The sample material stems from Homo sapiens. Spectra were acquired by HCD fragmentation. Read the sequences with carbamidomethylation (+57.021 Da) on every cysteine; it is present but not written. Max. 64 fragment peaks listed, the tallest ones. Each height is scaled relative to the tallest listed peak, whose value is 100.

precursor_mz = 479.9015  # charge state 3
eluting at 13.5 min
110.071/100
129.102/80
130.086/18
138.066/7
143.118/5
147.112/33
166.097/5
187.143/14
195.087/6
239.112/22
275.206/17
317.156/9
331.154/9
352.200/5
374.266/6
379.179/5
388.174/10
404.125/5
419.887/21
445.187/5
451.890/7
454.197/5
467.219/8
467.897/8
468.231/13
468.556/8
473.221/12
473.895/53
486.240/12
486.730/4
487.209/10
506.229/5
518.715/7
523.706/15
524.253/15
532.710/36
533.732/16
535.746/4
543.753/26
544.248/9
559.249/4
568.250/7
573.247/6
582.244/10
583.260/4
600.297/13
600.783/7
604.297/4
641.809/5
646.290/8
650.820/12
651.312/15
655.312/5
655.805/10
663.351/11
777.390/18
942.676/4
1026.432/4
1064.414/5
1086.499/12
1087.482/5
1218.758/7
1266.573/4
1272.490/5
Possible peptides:
- HTIN(+0.98)GHNCEVKK - 0.99
Error: -0.3 ppm
Explained intensity: 69%
Backbone bonds with an ion: 10 of 11
Species: Homo sapiens
Residues whose order the peaks leave open: C8-E9
Matched peaks:
* 147.112 = y1
* 275.206 = y2
* 663.351 = y5
* 777.390 = y6
* 486.240 = y8^2
* 1086.499 = y9
* 543.753 = y9^2
* 600.297 = y10^2
* 650.820 = y11^2
* 239.112 = b2
* 352.200 = b3
* 467.219 = b4
* 524.253 = b5
* 331.154 = b6^2
* 388.174 = b7^2
* 1064.414 = b9
* 532.710 = b9^2
* 582.244 = b10^2
* 646.290 = b11^2
* 129.102 = y1-18
* 130.086 = y1-17
* 641.809 = y11-18^2
* 506.229 = b5-18
* 379.179 = b7-18^2
* 523.706 = b9-18^2
* 573.247 = b10-18^2
* 473.895 = parent-18^3
* 195.087 = GH internal
* 404.125 = NCE internal
* 110.071 = Imm-H